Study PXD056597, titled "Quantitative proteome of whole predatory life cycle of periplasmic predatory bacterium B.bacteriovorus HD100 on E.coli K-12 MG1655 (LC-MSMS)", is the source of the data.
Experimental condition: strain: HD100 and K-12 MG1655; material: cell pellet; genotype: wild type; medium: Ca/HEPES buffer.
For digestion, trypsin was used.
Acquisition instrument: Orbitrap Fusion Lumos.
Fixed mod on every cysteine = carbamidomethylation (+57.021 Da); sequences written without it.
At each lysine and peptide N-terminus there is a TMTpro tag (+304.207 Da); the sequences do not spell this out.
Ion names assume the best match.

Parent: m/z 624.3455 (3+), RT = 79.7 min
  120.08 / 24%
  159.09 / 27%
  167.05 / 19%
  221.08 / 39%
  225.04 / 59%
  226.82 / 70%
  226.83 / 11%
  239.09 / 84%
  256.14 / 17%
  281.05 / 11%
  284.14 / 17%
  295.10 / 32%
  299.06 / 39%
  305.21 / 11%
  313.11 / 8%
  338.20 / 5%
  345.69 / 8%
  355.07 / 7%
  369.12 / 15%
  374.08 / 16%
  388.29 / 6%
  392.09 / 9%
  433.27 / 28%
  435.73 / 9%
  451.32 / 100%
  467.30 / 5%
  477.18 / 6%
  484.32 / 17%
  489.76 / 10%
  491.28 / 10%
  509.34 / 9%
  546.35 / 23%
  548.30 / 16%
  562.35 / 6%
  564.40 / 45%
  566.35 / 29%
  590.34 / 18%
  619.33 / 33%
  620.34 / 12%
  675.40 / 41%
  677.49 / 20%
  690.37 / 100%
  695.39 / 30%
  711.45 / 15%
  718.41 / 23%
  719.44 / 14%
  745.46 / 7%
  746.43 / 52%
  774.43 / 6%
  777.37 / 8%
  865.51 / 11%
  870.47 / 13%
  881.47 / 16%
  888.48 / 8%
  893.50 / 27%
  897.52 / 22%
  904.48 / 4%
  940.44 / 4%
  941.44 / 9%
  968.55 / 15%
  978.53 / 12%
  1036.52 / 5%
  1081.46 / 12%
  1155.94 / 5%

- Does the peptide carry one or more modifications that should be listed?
  None.

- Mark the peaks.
  451.32 [y(1) +K], 566.35 [y(2) +D], 695.39 [y(3) +E], 881.47 [y(4) +W], 489.76 [y(5)(2+) +P], 433.27 [b(1) +Q], 546.35 [b(2) +I], 675.40 [b(3) +E], 746.43 [b(4) +A], 893.50 [b(5) +F], 865.51 [a(5)], 120.08 [immonium F], 159.09 [immonium W], 305.21 [whole tag]

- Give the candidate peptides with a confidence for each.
    QIEAFPWEDK - 0.99
Likely also present: EGVAGWAGENLPLVR (3+, m/z 624.68): 484.32 [y(4)], 491.28 [b(2)], 590.34 [b(3)], 711.45 [y(6)], 897.52 [y(8)], 904.48 [b(6)], 968.55 [y(9)]